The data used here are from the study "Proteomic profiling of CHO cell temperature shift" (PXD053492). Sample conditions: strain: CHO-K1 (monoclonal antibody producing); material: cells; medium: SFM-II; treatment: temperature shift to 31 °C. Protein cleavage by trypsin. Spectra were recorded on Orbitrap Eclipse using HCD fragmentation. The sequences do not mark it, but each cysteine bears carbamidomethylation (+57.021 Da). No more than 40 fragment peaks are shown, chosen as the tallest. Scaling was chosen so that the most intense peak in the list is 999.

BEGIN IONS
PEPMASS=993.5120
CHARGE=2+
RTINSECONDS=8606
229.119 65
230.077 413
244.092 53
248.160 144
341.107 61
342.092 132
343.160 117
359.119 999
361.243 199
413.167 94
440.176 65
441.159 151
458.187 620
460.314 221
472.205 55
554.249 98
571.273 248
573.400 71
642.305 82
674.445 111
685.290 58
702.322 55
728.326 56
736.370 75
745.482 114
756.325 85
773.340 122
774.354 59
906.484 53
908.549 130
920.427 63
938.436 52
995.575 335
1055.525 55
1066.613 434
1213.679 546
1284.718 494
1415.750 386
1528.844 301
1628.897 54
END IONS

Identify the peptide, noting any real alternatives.
DNEVLMAFASYATIVLTK
Est. probability: 0.99

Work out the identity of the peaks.
m/z 229.119: internal-EV
m/z 230.077: b(2)
m/z 244.092: internal-NE
m/z 248.160: y(2)
m/z 341.107: b(3)-H2O
m/z 342.092: b(3)-NH3
m/z 343.160: internal-NEV
m/z 359.119: b(3)
m/z 361.243: y(3)
m/z 440.176: b(4)-H2O
m/z 441.159: b(4)-NH3
m/z 458.187: b(4)
m/z 460.314: y(4)
m/z 554.249: b(5)-NH3
m/z 571.273: b(5)
m/z 573.400: y(5)
m/z 674.445: y(6)
m/z 685.290: b(6)-NH3
m/z 745.482: y(7)
m/z 756.325: b(7)-NH3
m/z 773.340: b(7)
m/z 908.549: y(8)
m/z 920.427: b(8)
m/z 995.575: y(9)
m/z 1066.613: y(10)
m/z 1213.679: y(11)
m/z 1284.718: y(12)
m/z 1415.750: y(13)
m/z 1528.844: y(14)

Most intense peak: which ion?
The peak at m/z 359.119 is b(3): the first 3 residues (DNE), charge 1+.

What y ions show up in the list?
y2, y3, y4, y5, y6, y7, y8, y9, y10, y11, y12, y13 and y14.

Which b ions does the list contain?
b2, b3, b4, b5, b7 and b8.